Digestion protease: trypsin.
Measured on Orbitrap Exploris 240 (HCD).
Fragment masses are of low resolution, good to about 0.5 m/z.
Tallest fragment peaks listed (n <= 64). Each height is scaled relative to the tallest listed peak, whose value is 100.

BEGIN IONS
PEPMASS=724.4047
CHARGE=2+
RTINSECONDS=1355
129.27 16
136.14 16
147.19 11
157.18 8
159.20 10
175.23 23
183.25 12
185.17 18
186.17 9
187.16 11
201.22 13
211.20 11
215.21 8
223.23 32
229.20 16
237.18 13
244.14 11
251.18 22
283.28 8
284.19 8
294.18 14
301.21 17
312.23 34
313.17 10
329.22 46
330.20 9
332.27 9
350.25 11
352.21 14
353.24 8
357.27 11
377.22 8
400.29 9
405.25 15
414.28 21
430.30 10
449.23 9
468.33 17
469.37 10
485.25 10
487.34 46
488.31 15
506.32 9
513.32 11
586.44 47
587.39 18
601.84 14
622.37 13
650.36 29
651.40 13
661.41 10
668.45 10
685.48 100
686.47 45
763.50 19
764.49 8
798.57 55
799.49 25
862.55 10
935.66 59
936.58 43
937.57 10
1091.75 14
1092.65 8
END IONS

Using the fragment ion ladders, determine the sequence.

Given a precursor m/z of 724.4047 and a charge of 2+, the neutral mass equals 1446.795 Da.

Series: y; read from: C-terminus; start: water plus a proton (19.018):
y1 175.23: +156.21 = R
y? 430.30: +255.07 = a gap that may be R + V (this step gives no order)
y? 487.34: +57.04 = G
y? 586.44: +99.10 = V
y? 685.48: +99.04 = V
y? 798.57: +113.09 = L/I
y? 935.66: +137.09 = H
y? 1091.75: +156.09 = a gap that may be R, or G + V (this step gives no order)
How far from the last y ion to MH+? 356.05 = residues not identified by this step

Take a proton (1.007) as the start and read the b series from the N-terminus:
b2 229.20: +228.19 = a gap that may be D + L/I, or E + V, or M + P, or N + N (this step gives no order)
b3 357.27: +128.07 = K/Q
b4 414.28: +57.01 = G
b5 513.32: +99.04 = V
b6 650.36: +137.04 = H
b7 763.50: +113.14 = L/I
b8 862.55: +99.05 = V

Together the steps give {228.19}(K/Q)GVHLVVG{255.07}R, with each open stretch written as its mass. L is written for L/I.

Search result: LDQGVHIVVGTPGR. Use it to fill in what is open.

228.19 = LD (calculated 228.111)
255.07 = TPG (calculated 255.122)
Peptide mass: 1446.794 Da (calculated).

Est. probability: 99%
Peak labels:
157.18 y1-H2O
175.23 y1
201.22 a2
211.20 b2-H2O
215.21 y2-NH3
229.20 b2
312.23 y3-NH3
329.22 a3 or y3
357.27 b3
414.28 b4
430.30 y4
468.33 y9++
487.34 y5
488.31 y5 13C
513.32 b5
586.44 y6
587.39 y6 13C
622.37 a6
650.36 b6
651.40 b6 13C
685.48 y7
686.47 y7 13C
763.50 b7
764.49 b7 13C
798.57 y8
799.49 y8 13C
862.55 b8
935.66 y9
936.58 y9 13C
1091.75 y11
1092.65 y11 13C